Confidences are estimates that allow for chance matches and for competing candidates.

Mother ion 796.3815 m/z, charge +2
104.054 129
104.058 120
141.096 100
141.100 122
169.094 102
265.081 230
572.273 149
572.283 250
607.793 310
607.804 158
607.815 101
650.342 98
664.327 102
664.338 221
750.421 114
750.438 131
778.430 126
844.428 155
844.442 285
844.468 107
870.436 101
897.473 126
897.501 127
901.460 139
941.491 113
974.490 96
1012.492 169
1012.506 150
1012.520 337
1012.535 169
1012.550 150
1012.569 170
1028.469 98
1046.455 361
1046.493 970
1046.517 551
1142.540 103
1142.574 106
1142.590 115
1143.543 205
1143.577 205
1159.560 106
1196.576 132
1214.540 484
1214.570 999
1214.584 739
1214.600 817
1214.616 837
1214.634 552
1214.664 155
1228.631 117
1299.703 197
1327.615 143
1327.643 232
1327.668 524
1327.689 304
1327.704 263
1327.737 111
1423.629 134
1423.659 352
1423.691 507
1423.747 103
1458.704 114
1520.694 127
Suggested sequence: APPNRTIFDSDLMD (prob. 99%)
Formula: C68H106N18O24S
Calculated mass: 1590.7348 Da
Cleavages seen: 8 of 13
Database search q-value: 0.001
Protein's organism: Homo sapiens
Neutral mass: 1590.748 Da
Order not shown by the fragments: P3-I7, S10-D11
Ions assigned:
Imm-M	104.054
a2	141.100
b2	169.094
y2	265.081
b11++	607.793
b12++	664.338
b7	750.421
b8	897.501
b9	1012.520
b11-H2O	1196.576
b11	1214.584
b12	1327.668
y12	1423.659
b13	1458.704
y13	1520.694

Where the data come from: Source organism: Homo sapiens. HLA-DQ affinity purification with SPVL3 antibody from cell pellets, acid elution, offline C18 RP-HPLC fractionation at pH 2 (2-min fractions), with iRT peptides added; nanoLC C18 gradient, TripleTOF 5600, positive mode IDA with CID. The peptides were measured without protease digestion. Tandem mass spectra were obtained on TripleTOF 5600.